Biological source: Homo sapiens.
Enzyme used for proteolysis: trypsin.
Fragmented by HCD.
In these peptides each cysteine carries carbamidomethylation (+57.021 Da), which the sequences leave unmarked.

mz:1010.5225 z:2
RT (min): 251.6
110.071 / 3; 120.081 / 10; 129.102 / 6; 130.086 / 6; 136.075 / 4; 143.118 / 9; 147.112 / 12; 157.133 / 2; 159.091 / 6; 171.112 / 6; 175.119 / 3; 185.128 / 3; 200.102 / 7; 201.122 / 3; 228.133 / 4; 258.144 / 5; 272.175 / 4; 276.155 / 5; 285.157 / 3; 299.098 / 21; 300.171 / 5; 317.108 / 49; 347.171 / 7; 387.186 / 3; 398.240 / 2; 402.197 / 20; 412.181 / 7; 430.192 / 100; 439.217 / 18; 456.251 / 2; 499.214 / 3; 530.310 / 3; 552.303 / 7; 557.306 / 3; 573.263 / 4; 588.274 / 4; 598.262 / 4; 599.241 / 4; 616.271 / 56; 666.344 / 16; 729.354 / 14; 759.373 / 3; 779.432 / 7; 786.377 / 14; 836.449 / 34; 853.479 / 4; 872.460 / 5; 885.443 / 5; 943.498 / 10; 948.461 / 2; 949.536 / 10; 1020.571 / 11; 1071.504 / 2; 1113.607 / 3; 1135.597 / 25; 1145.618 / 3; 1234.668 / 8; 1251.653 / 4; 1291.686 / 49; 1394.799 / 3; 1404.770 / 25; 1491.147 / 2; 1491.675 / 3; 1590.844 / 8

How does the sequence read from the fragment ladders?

Since the precursor at m/z 1010.5225 has charge 2+, its neutral mass is 2019.030 Da.

y series, C-terminal end first, starting from the mass of water plus a proton (19.018):
y1 147.112: +128.094 = K
y2 276.155: +129.043 = E
y3 439.217: +163.062 = Y
y4 552.303: +113.086 = L/I
y5 666.344: +114.041 = N
y6 779.432: +113.088 = L/I
y7 836.449: +57.017 = G
y8 949.536: +113.087 = L/I
y9 1020.571: +71.035 = A
y10 1135.597: +115.026 = D
y11 1234.668: +99.071 = V
y12 1291.686: +57.018 = G
y13 1404.770: +113.084 = L/I
y14 1590.844: +186.074 = W
MH+ minus the last y ion: 429.19 = a gap, not read here

b ladder, starting at 1.007 for a proton, read from the N-terminus:
b? 317.108: +316.101 = a gap, not read here
b? 430.192: +113.084 = L/I
b? 616.271: +186.079 = W
b? 729.354: +113.083 = L/I
b? 786.377: +57.023 = G
b? 885.443: +99.066 = V
b? 1071.504: +186.061 = a gap that may be W, or A + D, or E + G (this step gives no order)

Sequence with mass gaps: <316.101>LWLGVDALGLNLYEK. Read L as L or I.

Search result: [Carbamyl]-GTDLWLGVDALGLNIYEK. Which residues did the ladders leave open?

- [Carbamyl]-GTD: calculated 316.102, observed 316.101
Its calculated mass is 2019.031 Da, and the precursor gives 2019.030.

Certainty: 0.99
Explained peaks:
mz,ion
430.192,b4
616.271,b5
1291.686,y12
317.108,b3
836.449,y7
1135.597,y10
1404.770,y13
299.098,b3-H2O
402.197,a4
439.217,y3
666.344,y5
729.354,b6
786.377,b7
147.112,y1
1020.571,y9
949.536,y8
143.118,LG-CO internal
1234.668,y11
1590.844,y14
552.303,y4
412.181,b4-H2O
779.432,y6
171.112,LG internal
130.086,y1-NH3
129.102,y1-H2O
159.091,imm(W)
276.155,y2
885.443,b8
300.171,LW internal
258.144,y2-H2O
588.274,a5
272.175,LW-CO internal
136.075,imm(Y)
228.133,LN internal
598.262,b5-H2O
285.157,GLN internal
185.128,AL internal
157.133,AL-CO internal
1071.504,b10
398.240,LGLN internal